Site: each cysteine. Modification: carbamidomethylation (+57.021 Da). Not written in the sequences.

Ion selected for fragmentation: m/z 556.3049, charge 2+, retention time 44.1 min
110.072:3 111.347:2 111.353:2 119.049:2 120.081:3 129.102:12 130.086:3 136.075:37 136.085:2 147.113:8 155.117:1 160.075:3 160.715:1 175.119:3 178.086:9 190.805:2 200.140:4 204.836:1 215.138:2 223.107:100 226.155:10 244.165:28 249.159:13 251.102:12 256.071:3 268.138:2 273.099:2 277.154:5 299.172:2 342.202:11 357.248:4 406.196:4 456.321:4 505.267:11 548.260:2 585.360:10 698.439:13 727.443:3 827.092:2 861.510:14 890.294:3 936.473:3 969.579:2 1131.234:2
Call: SYYIEVLPK
P(correct): 99%
Other possibilities: none in contention
Mods: none; Chemical formula: C54H82N10O15; Theoretical neutral mass: 1110.5961 Da; Protein match: Fibronectin type III domain-containing protein 11 (FNDC11, Q9BVV2); Protein positions: 75-83; Protein's organism: Homo sapiens; Neutral mass: 1110.595 Da; Order not fixed by the main ion series: S1-Y2
Annotated peaks: y1-H2O at 129.102, y1-NH3 at 130.086, imm. Y at 136.075, y1 at 147.113, a2 at 223.107, y2-H2O at 226.155, y2 at 244.165, internal YI-CO at 249.159, b2 at 251.102, internal YI at 277.154, internal IEV at 342.202, y3 at 357.248, internal YIE at 406.196, y4 at 456.321, internal YIEV at 505.267, y5 at 585.360, y6 at 698.439, y7 at 861.510

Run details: Sample species: Homo sapiens. The fragments were produced by HCD.